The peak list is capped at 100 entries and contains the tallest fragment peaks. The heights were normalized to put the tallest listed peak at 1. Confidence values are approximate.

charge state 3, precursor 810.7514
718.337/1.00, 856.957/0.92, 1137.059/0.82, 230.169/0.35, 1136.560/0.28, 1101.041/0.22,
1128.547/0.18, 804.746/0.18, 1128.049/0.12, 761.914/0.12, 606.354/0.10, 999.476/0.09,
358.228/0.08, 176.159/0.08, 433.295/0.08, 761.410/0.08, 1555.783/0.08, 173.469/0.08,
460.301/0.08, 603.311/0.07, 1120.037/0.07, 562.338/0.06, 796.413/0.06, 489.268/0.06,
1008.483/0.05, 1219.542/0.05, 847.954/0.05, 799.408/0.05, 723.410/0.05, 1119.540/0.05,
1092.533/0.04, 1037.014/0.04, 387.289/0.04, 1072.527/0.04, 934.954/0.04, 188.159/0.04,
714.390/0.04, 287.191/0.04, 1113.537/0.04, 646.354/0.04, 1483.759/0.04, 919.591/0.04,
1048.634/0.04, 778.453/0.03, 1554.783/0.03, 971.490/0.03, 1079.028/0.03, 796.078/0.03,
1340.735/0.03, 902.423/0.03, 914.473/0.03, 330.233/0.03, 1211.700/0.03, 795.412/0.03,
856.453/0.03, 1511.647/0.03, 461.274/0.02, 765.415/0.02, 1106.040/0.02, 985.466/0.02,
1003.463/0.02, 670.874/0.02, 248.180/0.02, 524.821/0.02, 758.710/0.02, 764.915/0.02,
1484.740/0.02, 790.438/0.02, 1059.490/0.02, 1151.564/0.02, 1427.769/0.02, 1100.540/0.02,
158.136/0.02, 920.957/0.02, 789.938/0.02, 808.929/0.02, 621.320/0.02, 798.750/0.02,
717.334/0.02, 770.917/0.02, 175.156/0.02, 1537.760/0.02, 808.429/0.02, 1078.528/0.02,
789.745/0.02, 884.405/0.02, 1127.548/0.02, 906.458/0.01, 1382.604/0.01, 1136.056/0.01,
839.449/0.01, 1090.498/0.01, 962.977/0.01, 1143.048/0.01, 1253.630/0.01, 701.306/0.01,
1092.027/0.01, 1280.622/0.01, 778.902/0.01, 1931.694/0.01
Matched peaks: 718.337 [b5]; 856.957 [y10²⁺]; 230.169 [tag ion]; 804.746 [parent-H2O³⁺]; 606.354 [y5²⁺]; 358.228 [b2]; 460.301 [y3²⁺]; 603.311 [b4]; 562.338 [y2]; 489.268 [b3]; 1219.542 [b10]; 847.954 [y10-H2O²⁺]; 1037.014 [y13²⁺]; 1072.527 [y14²⁺]; 934.954 [b13²⁺]; 714.390 [y7²⁺]; 287.191 [b1]; 919.591 [y3]; 1048.634 [y4]; 971.490 [y12²⁺]; 1340.735 [y6]; 902.423 [b7]; 914.473 [y11²⁺]; 330.233 [a2]; 1211.700 [y5]; 1511.647 [b12]; 461.274 [a3]; 765.415 [y8²⁺ 13C]; 985.466 [b8-H2O]; 1003.463 [b8]; 670.874 [y6²⁺]; 524.821 [y4²⁺]; 764.915 [y8²⁺]; 1427.769 [y7]; 808.929 [y9²⁺ 13C]; 808.429 [y9²⁺]; 884.405 [b7-H2O]; 1382.604 [b11]; 1090.498 [b9]; 962.977 [y12-NH3²⁺]; 701.306 [b5-NH3]
Candidate peptides:
  (tmt)-GAMNDPSTSEYEK(tmt)E(cam)K(tmt): very likely
PTMs: a TMT 6/10/11-plex tag on the N-terminus, a TMT 6/10/11-plex tag on K13, carbamidomethylation on E14 and a TMT 6/10/11-plex tag on K15
Molecular formula: C95[13C]12H171N22[15N]3O36S
Monoisotopic mass: 2429.2353 Da
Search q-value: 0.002

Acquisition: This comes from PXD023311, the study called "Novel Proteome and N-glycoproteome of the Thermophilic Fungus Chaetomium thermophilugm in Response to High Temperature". This sample is of Thermochaetoides thermophila origin. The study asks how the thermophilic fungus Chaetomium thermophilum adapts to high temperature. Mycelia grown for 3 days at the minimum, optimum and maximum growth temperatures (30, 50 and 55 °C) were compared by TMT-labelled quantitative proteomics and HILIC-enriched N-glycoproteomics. Sample details: strain: CGMCC 3.17990; material: mycelium; medium: CCM medium; time: 3 days growth; temperature: 30, 50 and 55 °C mixed in one TMT set; fraction: 6. Digestion was done with trypsin. MS instrument: Q Exactive Plus | fragmentation: HCD.